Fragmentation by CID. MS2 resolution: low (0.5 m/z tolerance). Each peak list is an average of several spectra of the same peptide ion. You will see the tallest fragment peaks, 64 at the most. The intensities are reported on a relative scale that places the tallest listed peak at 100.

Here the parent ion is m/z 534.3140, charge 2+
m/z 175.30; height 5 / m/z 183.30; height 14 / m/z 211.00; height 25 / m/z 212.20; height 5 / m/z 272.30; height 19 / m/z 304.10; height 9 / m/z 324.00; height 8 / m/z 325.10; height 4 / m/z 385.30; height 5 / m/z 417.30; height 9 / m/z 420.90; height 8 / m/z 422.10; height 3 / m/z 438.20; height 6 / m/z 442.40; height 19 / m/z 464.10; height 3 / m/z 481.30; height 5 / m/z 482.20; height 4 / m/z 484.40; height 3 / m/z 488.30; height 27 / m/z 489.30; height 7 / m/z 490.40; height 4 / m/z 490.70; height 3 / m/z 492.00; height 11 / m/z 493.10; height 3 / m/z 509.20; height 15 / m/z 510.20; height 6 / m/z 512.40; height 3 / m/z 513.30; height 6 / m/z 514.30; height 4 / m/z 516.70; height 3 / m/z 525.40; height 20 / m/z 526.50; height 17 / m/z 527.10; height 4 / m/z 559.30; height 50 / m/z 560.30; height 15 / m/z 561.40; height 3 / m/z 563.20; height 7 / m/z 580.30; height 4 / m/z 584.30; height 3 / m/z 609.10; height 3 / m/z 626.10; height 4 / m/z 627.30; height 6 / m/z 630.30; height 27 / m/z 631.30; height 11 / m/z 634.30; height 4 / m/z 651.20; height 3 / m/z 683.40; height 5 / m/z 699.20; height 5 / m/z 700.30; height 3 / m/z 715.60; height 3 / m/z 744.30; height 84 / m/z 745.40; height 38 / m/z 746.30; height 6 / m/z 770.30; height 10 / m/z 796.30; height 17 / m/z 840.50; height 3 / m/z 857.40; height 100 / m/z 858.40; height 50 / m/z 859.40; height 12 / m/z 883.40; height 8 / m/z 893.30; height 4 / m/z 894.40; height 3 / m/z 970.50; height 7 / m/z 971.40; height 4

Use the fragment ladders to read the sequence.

The precursor at m/z 534.3140, charge 2+, has a neutral mass of 1066.613 Da.

y ladder as read from the C-terminus, with water plus a proton (19.018) as the base:
y2 304.10: +285.08 = a gap that may be E + R, or V + W (this step gives no order)
y3 417.30: +113.20 = L/I
y4 488.30: +71.00 = A
y5 559.30: +71.00 = A
y6 630.30: +71.00 = A
y7 744.30: +114.00 = N
y8 857.40: +113.10 = L/I
y9 970.50: +113.10 = L/I
The gap from the last y ion to the whole peptide (MH+) is 97.12, which corresponds to P

Reading from the N-terminal end, the b series starts at a proton (1.007):
b2 211.00: +209.99 = a gap that may be L/I + P (this step gives no order)
b4 438.20: +227.20 = a gap that may be A + R, or K/Q + V, or L/I + N (this step gives no order)
b5 509.20: +71.00 = A
b6 580.30: +71.10 = A

Together the steps give PLLNAAAL{285.08}, with each open stretch written as its mass. L stands for leucine or isoleucine, which have the same mass.

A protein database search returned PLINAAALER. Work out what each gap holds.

- ER: calculated 285.144, observed 285.08
Total: 1066.613 Da calculated, 1066.613 Da from the precursor.

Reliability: near certain
Fragment annotation: y8+ = 857.40, y7+ = 744.30, y5+ = 559.30, y8+ isotope = 858.40, y7+ isotope = 745.40, y6+ = 630.30, y4+ = 488.30, b2+ = 211.00, p-H2O++ = 525.40, y5+ isotope = 560.30, b5+ = 509.20, y6+ isotope = 631.30, y3+ = 417.30, y2+ = 304.10, y4+ isotope = 489.30, y9+ = 970.50, b6-NH3+ = 563.20, b4+ = 438.20, b5+ isotope = 510.20, y9+ isotope = 971.40, b7-NH3+ = 634.30, b6+ = 580.30